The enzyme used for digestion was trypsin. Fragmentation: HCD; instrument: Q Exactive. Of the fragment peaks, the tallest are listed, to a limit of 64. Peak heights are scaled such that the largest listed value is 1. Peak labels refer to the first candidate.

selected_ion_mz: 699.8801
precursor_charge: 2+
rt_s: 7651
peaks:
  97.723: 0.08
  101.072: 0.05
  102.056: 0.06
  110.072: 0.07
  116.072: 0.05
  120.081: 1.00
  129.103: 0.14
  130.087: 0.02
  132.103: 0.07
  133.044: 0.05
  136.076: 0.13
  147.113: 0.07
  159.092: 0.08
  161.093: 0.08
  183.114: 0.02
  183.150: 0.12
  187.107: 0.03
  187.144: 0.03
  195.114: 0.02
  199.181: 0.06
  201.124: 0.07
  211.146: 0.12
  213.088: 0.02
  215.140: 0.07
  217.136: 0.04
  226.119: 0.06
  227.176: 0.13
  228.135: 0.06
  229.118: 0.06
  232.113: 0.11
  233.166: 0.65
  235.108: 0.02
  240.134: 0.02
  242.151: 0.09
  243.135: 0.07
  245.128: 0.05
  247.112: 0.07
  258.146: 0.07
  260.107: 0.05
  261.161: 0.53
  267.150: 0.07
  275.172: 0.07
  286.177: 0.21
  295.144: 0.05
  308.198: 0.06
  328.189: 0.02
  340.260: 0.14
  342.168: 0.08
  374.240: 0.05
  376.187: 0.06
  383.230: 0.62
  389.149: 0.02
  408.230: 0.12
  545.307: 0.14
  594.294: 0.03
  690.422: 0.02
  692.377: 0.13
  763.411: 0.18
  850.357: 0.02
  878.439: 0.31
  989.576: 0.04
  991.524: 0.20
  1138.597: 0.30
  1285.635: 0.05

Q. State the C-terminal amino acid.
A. K, lysine.

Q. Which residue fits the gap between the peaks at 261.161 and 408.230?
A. Observed 147.069, residue mass 147.068, matched to phenylalanine (F).

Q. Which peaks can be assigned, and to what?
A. y(1) 147.113, y(2) 275.172, y(3) 374.240, y(5) 545.307, y(6) 692.377, y(7) 763.411, y(8) 878.439, y(9) 991.524, y(10) 1138.597, b(2) 261.161, b(3) 408.230, y(1)-H2O 129.103, y(1)-NH3 130.087, y(2)-NH3 258.146, a(2) 233.166, internal-LD-CO 201.124, internal-VQ 228.135, internal-LD 229.118, internal-FF-CO 267.150, internal-FF 295.144, internal-FLD 376.187, Q immonium 101.072, F immonium 120.081

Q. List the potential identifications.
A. IFFLDAFGNVQK (99%)

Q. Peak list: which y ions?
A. y1, y2, y3, y5, y6, y7, y8, y9 and y10.